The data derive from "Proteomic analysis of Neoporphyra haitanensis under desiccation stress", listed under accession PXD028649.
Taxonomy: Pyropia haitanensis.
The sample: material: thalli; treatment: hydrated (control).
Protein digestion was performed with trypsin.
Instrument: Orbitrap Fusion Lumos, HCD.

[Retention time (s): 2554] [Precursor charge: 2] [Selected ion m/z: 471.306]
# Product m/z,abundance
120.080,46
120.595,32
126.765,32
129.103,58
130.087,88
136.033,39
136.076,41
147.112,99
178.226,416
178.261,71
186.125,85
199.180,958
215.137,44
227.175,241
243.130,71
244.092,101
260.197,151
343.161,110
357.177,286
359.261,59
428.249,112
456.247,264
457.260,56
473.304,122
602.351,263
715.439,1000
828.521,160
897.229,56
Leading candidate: LIIENVLK
Reliability: confident
PTMs: none
Molecular formula: C44H80N10O12
Monoisotopic mass: 940.5957 Da
Explained intensity: 78%
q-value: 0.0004
Protein match: Ferredoxin-dependent glutamate synthase (gltB, M9PRB3)
Position in protein: 120-127
Annotated peaks:
129.103: y1-H2O
130.087: y1-NH3
147.112: y1
199.180: a2
227.175: b2
244.092: int. EN
260.197: y2
343.161: int. ENV
357.177: int. IEN
359.261: y3
456.247: int. IENV
473.304: y4
602.351: y5
715.439: y6
828.521: y7